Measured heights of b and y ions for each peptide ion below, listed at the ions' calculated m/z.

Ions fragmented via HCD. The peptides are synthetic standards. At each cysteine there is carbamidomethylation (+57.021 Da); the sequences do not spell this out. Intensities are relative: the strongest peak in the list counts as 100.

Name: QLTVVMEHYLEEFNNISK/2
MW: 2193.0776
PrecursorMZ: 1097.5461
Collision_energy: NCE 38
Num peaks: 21
147.113 30 y1
234.145 100 y2
242.150 84 b2
343.198 64 b3
347.229 21 y3
442.266 17 b4
461.272 20 y4
541.334 9 b5
575.315 23 y5
697.341 16 y11(2+)
722.383 19 y6
851.426 13 y7
938.476 8 b8
980.468 12 y8
1093.552 18 y9
1101.540 7 b9
1214.624 3 b10
1256.616 8 y10
1343.666 2 b11
1393.675 8 y11
1472.709 3 b12

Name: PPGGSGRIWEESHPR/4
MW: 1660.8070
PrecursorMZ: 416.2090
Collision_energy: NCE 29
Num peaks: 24
175.119 8 y1
195.113 1 b2
205.119 4 y3(2+)
248.635 9 y4(2+)
272.172 38 y2
305.159 1 b7(2+)
409.231 6 y3
451.893 2 y11(3+)
454.741 4 b9(2+)
464.221 1 b13(3+)
470.901 4 y12(3+)
489.908 12 y13(3+)
496.263 11 y4
519.262 9 b10(2+)
522.259 84 y14(3+)
583.783 10 b11(2+)
625.305 8 y5
627.299 9 b12(2+)
633.821 4 y10(2+)
677.337 7 y11(2+)
705.847 23 y12(2+)
734.358 100 y13(2+)
754.348 4 y6
940.427 2 y7

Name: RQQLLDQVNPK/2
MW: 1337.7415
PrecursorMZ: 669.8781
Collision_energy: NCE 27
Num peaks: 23
147.113 8 y1
244.166 100 y2
285.167 1 b2
320.200 2 b5(2+)
358.208 26 y3
377.714 3 b6(2+)
413.226 3 b3
441.743 5 b7(2+)
457.277 3 y4
491.277 5 b8(2+)
526.310 6 b4
548.299 3 b9(2+)
585.336 26 y5
596.825 2 b10(2+)
639.394 14 b5
700.362 5 y6
754.421 47 b6
813.446 2 y7
882.479 21 b7
926.531 2 y8
981.548 33 b8
1095.591 92 b9
1182.648 2 y10

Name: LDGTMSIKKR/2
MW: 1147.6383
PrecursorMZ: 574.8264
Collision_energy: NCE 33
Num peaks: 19
175.119 27 y1
229.118 19 b2
286.140 9 b3
303.214 11 y2
316.216 3 y5(2+)
381.736 10 y6(2+)
387.187 5 b4
431.309 16 y3
432.260 10 y7(2+)
460.771 100 y8(2+)
518.284 55 y9(2+)
544.393 12 y4
605.260 1 b6
631.425 43 y5
762.465 41 y6
863.513 8 y7
920.535 35 y8
974.534 4 b9
1035.562 22 y9